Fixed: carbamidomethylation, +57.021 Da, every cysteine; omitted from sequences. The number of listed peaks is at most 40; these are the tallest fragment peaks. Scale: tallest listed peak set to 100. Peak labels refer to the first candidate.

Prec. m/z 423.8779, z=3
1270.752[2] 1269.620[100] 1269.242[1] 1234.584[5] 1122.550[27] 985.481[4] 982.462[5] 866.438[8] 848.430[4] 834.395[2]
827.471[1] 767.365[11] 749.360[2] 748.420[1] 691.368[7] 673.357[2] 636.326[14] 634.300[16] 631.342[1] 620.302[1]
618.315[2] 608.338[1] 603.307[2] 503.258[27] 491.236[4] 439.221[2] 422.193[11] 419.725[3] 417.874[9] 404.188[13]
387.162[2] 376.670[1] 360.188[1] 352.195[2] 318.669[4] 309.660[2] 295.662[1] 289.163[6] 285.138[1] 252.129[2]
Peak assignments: 289.163 is y2 | 404.188 is y3 | 503.258 is y4 | 252.129 is y4^2 | 634.300 is y5 | 848.430 is y6 | 985.481 is y7 | 1122.550 is y8 | 285.138 is b2 | 422.193 is b3 | 636.326 is b4 | 318.669 is b4^2 | 767.365 is b5 | 866.438 is b6 | 491.236 is b7^2 | 387.162 is y3-NH3 | 618.315 is b4-H2O | 309.660 is b4-H2O^2 | 749.360 is b5-H2O | 417.874 is parent-H2O^3 | 1269.620 is parent | 620.302 is int. HHK[+86.0368]M
Candidate peptides: {"FHHK[+86.0368]MVDNR": "90%"}
Modified residues: hydroxyisobutyrylation on K4 | Elemental formula: C55H84N18O15S | Mass error: +2.7 ppm | Intensity explained: 86% | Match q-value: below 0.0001 | From protein: Serpin H1 (Serpinh1, P19324) | Protein's organism: Mus musculus | Measured neutral mass: 1268.612 Da | Residues whose order the peaks leave open: N8-R9

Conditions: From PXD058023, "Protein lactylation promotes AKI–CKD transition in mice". Origin (species): Mus musculus. The sample: material: kidney. Digestion was done with trypsin. The spectra were recorded on timsTOF Pro. Fragments with a clear isotope pattern were recalculated as singly charged ions.